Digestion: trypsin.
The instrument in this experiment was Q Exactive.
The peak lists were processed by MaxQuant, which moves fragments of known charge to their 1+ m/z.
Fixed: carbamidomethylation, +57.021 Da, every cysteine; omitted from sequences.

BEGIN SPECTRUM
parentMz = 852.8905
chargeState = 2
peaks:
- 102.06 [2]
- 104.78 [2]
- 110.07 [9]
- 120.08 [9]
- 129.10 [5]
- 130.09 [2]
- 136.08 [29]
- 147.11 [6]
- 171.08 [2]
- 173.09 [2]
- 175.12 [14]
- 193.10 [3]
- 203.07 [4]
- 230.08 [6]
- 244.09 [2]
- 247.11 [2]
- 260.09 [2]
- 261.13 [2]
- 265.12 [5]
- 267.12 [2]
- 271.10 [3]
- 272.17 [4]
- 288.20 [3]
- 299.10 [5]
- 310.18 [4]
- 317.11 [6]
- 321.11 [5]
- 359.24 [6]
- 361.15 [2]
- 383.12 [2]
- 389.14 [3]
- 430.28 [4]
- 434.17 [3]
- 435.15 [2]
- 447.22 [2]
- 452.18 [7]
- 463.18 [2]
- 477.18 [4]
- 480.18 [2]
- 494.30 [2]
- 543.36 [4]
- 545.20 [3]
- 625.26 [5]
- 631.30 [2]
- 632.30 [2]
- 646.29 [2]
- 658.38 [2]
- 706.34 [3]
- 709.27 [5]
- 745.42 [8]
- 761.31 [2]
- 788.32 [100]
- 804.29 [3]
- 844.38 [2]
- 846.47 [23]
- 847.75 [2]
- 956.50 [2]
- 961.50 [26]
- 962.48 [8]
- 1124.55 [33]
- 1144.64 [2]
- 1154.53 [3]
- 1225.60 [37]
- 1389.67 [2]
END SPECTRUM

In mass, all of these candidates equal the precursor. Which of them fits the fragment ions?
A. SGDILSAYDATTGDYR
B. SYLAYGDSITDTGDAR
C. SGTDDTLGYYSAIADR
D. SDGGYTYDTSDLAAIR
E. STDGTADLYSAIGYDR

D (SDGGYTYDTSDLAAIR).

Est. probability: 99%
Matched peaks:
136.08 → imm Y
175.12 → y1
203.07 → b2
230.08 → internal DGG
247.11 → internal YT-18
260.09 → b3
265.12 → internal YT
288.20 → y2
299.10 → b4-18
317.11 → b4
359.24 → y3
430.28 → y4
452.18 → a5
480.18 → b5
543.36 → y5
658.38 → y6
745.42 → y7
844.38 → precursor-17^2
846.47 → y8
961.50 → y9
1124.55 → y10
1225.60 → y11